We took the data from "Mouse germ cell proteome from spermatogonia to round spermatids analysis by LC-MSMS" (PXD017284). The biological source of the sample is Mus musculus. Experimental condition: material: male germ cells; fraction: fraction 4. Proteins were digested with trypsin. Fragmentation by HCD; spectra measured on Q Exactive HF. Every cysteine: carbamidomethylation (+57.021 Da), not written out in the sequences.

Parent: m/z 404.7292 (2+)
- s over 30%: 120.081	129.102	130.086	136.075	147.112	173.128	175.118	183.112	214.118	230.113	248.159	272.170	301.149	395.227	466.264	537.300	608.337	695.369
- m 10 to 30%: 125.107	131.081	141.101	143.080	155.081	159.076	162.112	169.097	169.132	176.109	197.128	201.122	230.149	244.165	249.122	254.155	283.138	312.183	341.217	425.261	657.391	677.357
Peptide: LSAAAFTK
Match confidence: 99%
Alternative assignments: none close
PTMs: none
Molecular formula: C37H61N9O11
Bonds covered: 7 of 7
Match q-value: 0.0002
Order not fixed by the main ion series: none
Peak assignments:
ion	m/z
F immonium	120.081
y1-H2O	129.102
y1-NH3	130.086
internal SA-CO	131.081
internal AA	143.080
y1	147.112
internal SA	159.076
a2	173.128
b2-H2O	183.112
b2	201.122
internal AAA	214.118
internal SAA	230.113
y2-H2O	230.149
a3	244.165
y2	248.159
internal FT	249.122
internal SAAA	301.149
y3	395.227
y4	466.264
y5	537.300
y6	608.337
y7-H2O	677.357
y7	695.369